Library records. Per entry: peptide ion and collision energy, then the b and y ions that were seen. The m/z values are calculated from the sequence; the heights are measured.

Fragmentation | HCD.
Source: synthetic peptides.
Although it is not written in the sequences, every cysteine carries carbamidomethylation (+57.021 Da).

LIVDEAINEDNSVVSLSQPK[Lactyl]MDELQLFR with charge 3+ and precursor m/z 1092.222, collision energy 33
m/z 175.1190 | abundance 12 | annotation y1
m/z 227.1754 | abundance 17 | annotation b2
m/z 322.1874 | abundance 7 | annotation y2
m/z 326.2438 | abundance 4 | annotation b3
m/z 435.2714 | abundance 8 | annotation y3
m/z 441.2708 | abundance 3 | annotation b4
m/z 563.3300 | abundance 7 | annotation y4
m/z 570.3134 | abundance 3 | annotation b5
m/z 641.3505 | abundance 17 | annotation b6
m/z 674.8501 | abundance 25 | annotation y10++
m/z 676.4141 | abundance 8 | annotation y5
m/z 754.4345 | abundance 10 | annotation b7
m/z 805.4567 | abundance 14 | annotation y6
m/z 868.4775 | abundance 2 | annotation b8
m/z 920.4836 | abundance 12 | annotation y7
m/z 997.5201 | abundance 4 | annotation b9
m/z 1051.5240 | abundance 19 | annotation y8
m/z 1112.5470 | abundance 2 | annotation b10
m/z 1226.5900 | abundance 2 | annotation b11
m/z 1251.6401 | abundance 9 | annotation y9
m/z 1313.6219 | abundance 8 | annotation b12
m/z 1348.6930 | abundance 100 | annotation y10
m/z 1476.7516 | abundance 8 | annotation y11
m/z 1511.7588 | abundance 1 | annotation b14
m/z 1563.7836 | abundance 18 | annotation y12
m/z 1676.8677 | abundance 2 | annotation y13
m/z 1763.8997 | abundance 6 | annotation y14
m/z 1862.9680 | abundance 2 | annotation y15

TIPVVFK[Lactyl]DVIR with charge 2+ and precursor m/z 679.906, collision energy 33
m/z 175.1190 | abundance 11 | annotation y1
m/z 215.1390 | abundance 8 | annotation b2
m/z 288.2030 | abundance 3 | annotation y2
m/z 312.1918 | abundance 1 | annotation b3
m/z 387.2714 | abundance 9 | annotation y3
m/z 411.2602 | abundance 1 | annotation b4
m/z 425.2451 | abundance 3 | annotation y6++
m/z 474.7793 | abundance 2 | annotation y7++
m/z 502.2984 | abundance 10 | annotation y4
m/z 524.3135 | abundance 1 | annotation y8++
m/z 572.8398 | abundance 23 | annotation y9++
m/z 702.4145 | abundance 18 | annotation y5
m/z 849.4828 | abundance 63 | annotation y6
m/z 948.5513 | abundance 100 | annotation y7
m/z 1047.6198 | abundance 26 | annotation y8
m/z 1144.6725 | abundance 61 | annotation y9

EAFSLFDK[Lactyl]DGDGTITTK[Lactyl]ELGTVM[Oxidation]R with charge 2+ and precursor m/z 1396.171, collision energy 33
m/z 175.1190 | abundance 81 | annotation y1
m/z 579.2919 | abundance 78 | annotation y5
m/z 692.3760 | abundance 55 | annotation y6
m/z 821.4186 | abundance 40 | annotation y7
m/z 1021.5347 | abundance 41 | annotation y8
m/z 1122.5823 | abundance 38 | annotation y9
m/z 1223.6300 | abundance 100 | annotation y10
m/z 1336.7141 | abundance 30 | annotation y11

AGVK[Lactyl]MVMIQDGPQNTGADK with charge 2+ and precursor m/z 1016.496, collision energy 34
m/z 147.1128 | abundance 9 | annotation y1
m/z 228.1343 | abundance 20 | annotation b3
m/z 262.1397 | abundance 12 | annotation y2
m/z 390.1983 | abundance 24 | annotation y4
m/z 428.2504 | abundance 57 | annotation b4
m/z 491.2460 | abundance 18 | annotation y5
m/z 559.2908 | abundance 35 | annotation b5
m/z 605.2889 | abundance 26 | annotation y6
m/z 658.3593 | abundance 25 | annotation b6
m/z 789.3997 | abundance 13 | annotation b7
m/z 830.4003 | abundance 32 | annotation y8
m/z 887.4218 | abundance 100 | annotation y9
m/z 1002.4487 | abundance 47 | annotation y10
m/z 1130.5072 | abundance 31 | annotation y11
m/z 1243.5913 | abundance 43 | annotation y12
m/z 1374.6318 | abundance 59 | annotation y13
m/z 1473.7002 | abundance 36 | annotation y14
m/z 1604.7407 | abundance 21 | annotation y15

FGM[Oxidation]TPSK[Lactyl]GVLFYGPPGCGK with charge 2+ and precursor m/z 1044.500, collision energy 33
m/z 147.1128 | abundance 5 | annotation y1
m/z 204.1343 | abundance 6 | annotation y2
m/z 205.0972 | abundance 12 | annotation b2
m/z 352.1326 | abundance 20 | annotation b3
m/z 421.1864 | abundance 10 | annotation y4
m/z 453.1802 | abundance 8 | annotation b4
m/z 672.3134 | abundance 100 | annotation y7
m/z 1251.6190 | abundance 5 | annotation y12

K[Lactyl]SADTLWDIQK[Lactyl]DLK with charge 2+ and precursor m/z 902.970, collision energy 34
m/z 147.1128 | abundance 15 | annotation y1
m/z 260.1969 | abundance 21 | annotation y2
m/z 288.1554 | abundance 41 | annotation b2
m/z 359.1925 | abundance 41 | annotation b3
m/z 375.2238 | abundance 20 | annotation y3
m/z 474.2195 | abundance 25 | annotation b4
m/z 575.2672 | abundance 7 | annotation b5
m/z 575.3399 | abundance 47 | annotation y4
m/z 688.3512 | abundance 8 | annotation b6
m/z 703.3985 | abundance 30 | annotation y5
m/z 816.4825 | abundance 39 | annotation y6
m/z 931.5095 | abundance 58 | annotation y7
m/z 989.4575 | abundance 4 | annotation b8
m/z 1117.5887 | abundance 100 | annotation y8
m/z 1230.6729 | abundance 32 | annotation y9
m/z 1331.7206 | abundance 25 | annotation y10
m/z 1446.7474 | abundance 21 | annotation y11
m/z 1517.7845 | abundance 20 | annotation y12
m/z 1604.8167 | abundance 13 | annotation y13

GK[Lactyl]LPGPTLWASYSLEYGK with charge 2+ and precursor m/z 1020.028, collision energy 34
m/z 147.1128 | abundance 8 | annotation y1
m/z 204.1343 | abundance 18 | annotation y2
m/z 258.1448 | abundance 100 | annotation b2
m/z 367.1976 | abundance 26 | annotation y3
m/z 371.2289 | abundance 23 | annotation b3
m/z 496.2402 | abundance 11 | annotation y4
m/z 609.3243 | abundance 4 | annotation y5
m/z 696.3563 | abundance 13 | annotation y6
m/z 757.8799 | abundance 5 | annotation y13++
m/z 834.9171 | abundance 22 | annotation y15++
m/z 859.4196 | abundance 11 | annotation y7
m/z 891.4590 | abundance 5 | annotation y16++
m/z 946.4517 | abundance 23 | annotation y8
m/z 1017.4888 | abundance 32 | annotation y9
m/z 1203.5681 | abundance 38 | annotation y10
m/z 1316.6521 | abundance 12 | annotation y11
m/z 1417.6998 | abundance 5 | annotation y12
m/z 1514.7526 | abundance 8 | annotation y13
m/z 1571.7740 | abundance 7 | annotation y14
m/z 1668.8268 | abundance 21 | annotation y15

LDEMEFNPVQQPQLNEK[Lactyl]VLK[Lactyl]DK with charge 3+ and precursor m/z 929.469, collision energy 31
m/z 147.1128 | abundance 36 | annotation y1
m/z 229.1183 | abundance 60 | annotation b2
m/z 262.1397 | abundance 24 | annotation y2
m/z 358.1609 | abundance 74 | annotation b3
m/z 462.2558 | abundance 52 | annotation y3
m/z 489.2014 | abundance 17 | annotation b4
m/z 575.3399 | abundance 56 | annotation y4
m/z 618.2440 | abundance 24 | annotation b5
m/z 674.4083 | abundance 28 | annotation y5
m/z 728.4063 | abundance 100 | annotation y11++
m/z 765.3124 | abundance 27 | annotation b6
m/z 792.4356 | abundance 6 | annotation y12++
m/z 874.5244 | abundance 2 | annotation y6
m/z 879.3553 | abundance 31 | annotation b7
m/z 976.4081 | abundance 3 | annotation b8
m/z 1003.5670 | abundance 23 | annotation y7
m/z 1011.5469 | abundance 9 | annotation y16++
m/z 1117.6100 | abundance 47 | annotation y8
m/z 1163.0752 | abundance 6 | annotation b19++
m/z 1203.5350 | abundance 6 | annotation b10
m/z 1230.6940 | abundance 36 | annotation y9
m/z 1455.8053 | abundance 63 | annotation y11
m/z 1583.8639 | abundance 11 | annotation y12
m/z 1711.9225 | abundance 2 | annotation y13

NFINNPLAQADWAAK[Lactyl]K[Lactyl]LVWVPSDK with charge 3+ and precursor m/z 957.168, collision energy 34
m/z 147.1128 | abundance 20 | annotation y1
m/z 262.1186 | abundance 15 | annotation b2
m/z 262.1397 | abundance 13 | annotation y2
m/z 349.1718 | abundance 15 | annotation y3
m/z 446.2245 | abundance 100 | annotation y4
m/z 545.2930 | abundance 19 | annotation y5

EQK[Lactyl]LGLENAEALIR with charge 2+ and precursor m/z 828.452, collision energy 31
m/z 175.1190 | abundance 66 | annotation y1
m/z 258.1085 | abundance 33 | annotation b2
m/z 288.2030 | abundance 19 | annotation y2
m/z 401.2871 | abundance 8 | annotation y3
m/z 458.2245 | abundance 48 | annotation b3
m/z 472.3242 | abundance 30 | annotation y4
m/z 528.2720 | abundance 5 | annotation b9++
m/z 571.3086 | abundance 2 | annotation b4
m/z 601.3668 | abundance 14 | annotation y5
m/z 628.3301 | abundance 1 | annotation b5
m/z 672.4039 | abundance 15 | annotation y6
m/z 699.9012 | abundance 2 | annotation y12++
m/z 741.4141 | abundance 1 | annotation b6
m/z 763.9305 | abundance 1 | annotation y13++
m/z 786.4468 | abundance 34 | annotation y7
m/z 870.4567 | abundance 4 | annotation b7
m/z 915.4894 | abundance 53 | annotation y8
m/z 1028.5735 | abundance 18 | annotation y9
m/z 1085.5950 | abundance 100 | annotation y10
m/z 1198.6790 | abundance 34 | annotation y11
m/z 1398.7952 | abundance 9 | annotation y12

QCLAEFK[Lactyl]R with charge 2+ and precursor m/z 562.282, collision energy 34
m/z 175.1190 | abundance 37 | annotation y1
m/z 375.2350 | abundance 12 | annotation y2
m/z 522.3035 | abundance 46 | annotation y3
m/z 651.3461 | abundance 56 | annotation y4
m/z 722.3832 | abundance 100 | annotation y5
m/z 835.4672 | abundance 73 | annotation y6